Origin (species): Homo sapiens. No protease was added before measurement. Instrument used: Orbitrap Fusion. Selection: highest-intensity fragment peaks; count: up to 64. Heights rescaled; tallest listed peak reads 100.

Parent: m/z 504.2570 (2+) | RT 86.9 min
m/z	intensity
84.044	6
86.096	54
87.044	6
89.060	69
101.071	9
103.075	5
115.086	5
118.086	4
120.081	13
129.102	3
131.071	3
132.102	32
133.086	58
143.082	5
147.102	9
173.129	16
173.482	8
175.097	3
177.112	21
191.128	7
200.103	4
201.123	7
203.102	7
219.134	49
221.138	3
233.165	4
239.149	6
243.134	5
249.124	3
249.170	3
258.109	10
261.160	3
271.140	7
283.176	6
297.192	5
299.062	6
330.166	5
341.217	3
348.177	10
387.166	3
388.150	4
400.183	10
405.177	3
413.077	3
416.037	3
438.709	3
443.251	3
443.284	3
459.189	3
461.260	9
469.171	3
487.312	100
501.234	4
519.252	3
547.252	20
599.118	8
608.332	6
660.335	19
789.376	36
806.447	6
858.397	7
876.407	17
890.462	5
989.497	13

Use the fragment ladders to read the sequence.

Precursor (2+) at m/z 504.2570: neutral mass 1006.499 Da.

The y ions, taken from the C-terminus, build up from water plus a proton (19.018):
y1 132.102: +113.084 = L/I
y2 219.134: +87.032 = S
y3 348.177: +129.043 = E
y4 461.260: +113.083 = L/I
y5 608.332: +147.072 = F
Step from the final y ion to the whole peptide (MH+): 399.17 = a gap of unknown composition

Here is the b series, read from the N-terminus and starting from a proton (1.007):
b2 143.082: +142.075 = possibly A + A
b3 271.140: +128.058 = Q
b4 400.183: +129.043 = E
b5 547.252: +147.069 = F
b6 660.335: +113.083 = L/I
b7 789.376: +129.041 = E
b8 876.407: +87.031 = S
Last b -> MH+ - H2O (whole peptide): 113.09 = L/I

Combined: {142.075}QEFLESL. These steps give only the mass of each gap. L = Leu or Ile.

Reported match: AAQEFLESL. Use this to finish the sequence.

142.075: AA, 142.074 by calculation
Whole peptide: calculated 1006.497 Da, measured 1006.499.

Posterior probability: 0.99
Annotation:
86.096 immonium L/I
219.134 y2
789.376 b7
132.102 y1
547.252 b5
660.335 b6
876.407 b8
120.081 immonium F
258.109 QE internal
348.177 y3
400.183 b4
101.071 immonium Q
461.260 y4
271.140 b3
201.123 y2-H2O
858.397 b8-H2O
608.332 y5
84.044 immonium E-H2O
143.082 b2
115.086 a2
330.166 y3-H2O
243.134 LE internal
233.165 FL-CO internal
200.103 AQ internal
405.177 QEF internal
443.251 y4-H2O
261.160 FL internal
387.166 QEF-H2O internal